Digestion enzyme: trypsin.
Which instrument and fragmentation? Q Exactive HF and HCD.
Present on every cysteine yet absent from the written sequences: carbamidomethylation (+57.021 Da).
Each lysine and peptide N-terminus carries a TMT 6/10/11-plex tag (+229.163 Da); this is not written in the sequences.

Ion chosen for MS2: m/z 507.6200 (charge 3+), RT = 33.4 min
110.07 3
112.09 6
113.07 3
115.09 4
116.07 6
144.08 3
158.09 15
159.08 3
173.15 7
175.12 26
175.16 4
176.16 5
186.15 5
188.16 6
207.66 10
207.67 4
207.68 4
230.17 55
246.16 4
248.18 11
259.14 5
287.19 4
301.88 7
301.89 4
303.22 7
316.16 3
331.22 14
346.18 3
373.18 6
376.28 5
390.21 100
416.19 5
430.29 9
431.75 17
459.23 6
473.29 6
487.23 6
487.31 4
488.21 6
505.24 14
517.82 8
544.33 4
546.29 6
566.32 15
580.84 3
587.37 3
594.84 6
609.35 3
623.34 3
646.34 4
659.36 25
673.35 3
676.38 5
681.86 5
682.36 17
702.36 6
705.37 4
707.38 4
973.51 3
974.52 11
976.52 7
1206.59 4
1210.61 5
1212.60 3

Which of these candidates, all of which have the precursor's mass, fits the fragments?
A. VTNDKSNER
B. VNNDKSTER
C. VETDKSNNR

VTNDKSNER, labeled A. b and y ions matched to peaks: 8 for A, 2 for B and 1 for C.

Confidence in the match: 0.95
Assigned peaks:
* 175.12 = y1
* 505.24 = y4
* 431.75 = y5^2+
* 546.29 = y7^2+
* 430.29 = b2
* 544.33 = b3
* 659.36 = b4
* 609.35 = b7^2+
* 158.09 = y1-NH3
* 487.23 = y4-H2O
* 488.21 = y4-NH3
* 112.09 = imm. R-NH3
* 230.17 = cleaved tag